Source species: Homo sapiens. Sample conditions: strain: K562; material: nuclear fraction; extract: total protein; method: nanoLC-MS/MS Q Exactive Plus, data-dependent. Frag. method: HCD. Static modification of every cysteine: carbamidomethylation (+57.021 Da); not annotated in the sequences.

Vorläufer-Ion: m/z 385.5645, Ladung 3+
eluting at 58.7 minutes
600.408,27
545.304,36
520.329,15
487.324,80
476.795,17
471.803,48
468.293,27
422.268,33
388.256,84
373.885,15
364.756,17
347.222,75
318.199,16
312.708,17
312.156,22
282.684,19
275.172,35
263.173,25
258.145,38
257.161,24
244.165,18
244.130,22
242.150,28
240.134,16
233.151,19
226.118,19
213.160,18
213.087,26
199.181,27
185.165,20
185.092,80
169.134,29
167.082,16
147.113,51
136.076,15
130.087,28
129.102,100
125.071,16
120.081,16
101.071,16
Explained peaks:
y1+ +K: 147.113
y2+ +Q: 275.172
y3+ +L: 388.256
y4+ +V: 487.324
y4++: 244.165
y5+ +I: 600.408
y6++ +K: 364.756
y7++ +D: 422.268
y8++ +V: 471.803
y9++ +P: 520.329
y9+++: 347.222
b2+ +DP: 213.087
b3+ +V: 312.156
y1-H2O+: 129.102
y1-NH3+: 130.087
y2-H2O+: 257.161
y2-NH3+: 258.145
a2+: 185.092
IV-CO internal: 185.165
IV internal: 213.160
LQ internal: 242.150
DK internal: 244.130
imm Q: 101.071
Best candidate: DPVDKIVLQK (99%)
Modifications: none; Monoisotopic mass: 1153.6707 Da; Mass error: +0.9 ppm; Bonds covered: 9 of 9; Order not fixed by the main ion series: none